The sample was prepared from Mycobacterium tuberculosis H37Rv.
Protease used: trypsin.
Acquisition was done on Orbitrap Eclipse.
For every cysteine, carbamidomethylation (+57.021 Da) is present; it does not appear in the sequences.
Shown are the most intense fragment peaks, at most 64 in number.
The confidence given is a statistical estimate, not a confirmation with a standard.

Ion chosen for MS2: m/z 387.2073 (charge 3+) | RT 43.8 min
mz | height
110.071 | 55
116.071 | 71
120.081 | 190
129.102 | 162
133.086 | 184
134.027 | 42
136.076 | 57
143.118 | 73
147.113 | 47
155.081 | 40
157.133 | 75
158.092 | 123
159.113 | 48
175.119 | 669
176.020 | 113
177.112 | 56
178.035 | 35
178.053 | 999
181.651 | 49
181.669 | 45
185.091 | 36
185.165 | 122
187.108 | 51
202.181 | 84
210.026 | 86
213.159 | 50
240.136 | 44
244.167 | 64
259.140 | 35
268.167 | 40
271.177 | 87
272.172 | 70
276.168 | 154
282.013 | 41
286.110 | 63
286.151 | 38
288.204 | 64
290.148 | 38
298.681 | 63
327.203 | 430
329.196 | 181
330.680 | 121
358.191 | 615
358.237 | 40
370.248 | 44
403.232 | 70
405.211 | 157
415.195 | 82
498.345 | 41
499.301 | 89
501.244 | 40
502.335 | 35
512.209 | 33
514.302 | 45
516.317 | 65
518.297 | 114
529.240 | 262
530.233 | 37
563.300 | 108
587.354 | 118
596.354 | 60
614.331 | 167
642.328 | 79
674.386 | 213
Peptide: REENLLETR
Certainty: 99%
Mods: none; Molecular formula: C47H82N16O18; Bond coverage: 7 of 8; Protein: ABC transporter ATP-binding/permease protein Rv1747 (Rv1747, O65934); Protein positions: 307-315; Protein's organism: Mycobacterium tuberculosis; Observed mass: 1158.600 Da
Assignments: 158.092 -> y1-NH3, 175.119 -> y1, 259.140 -> y2-NH3, 276.168 -> y2, 286.151 -> b2, 405.211 -> y3, 415.195 -> b3, 501.244 -> a4, 512.209 -> b4-NH3, 518.297 -> y4, 529.240 -> b4, 614.331 -> a5, 642.328 -> b5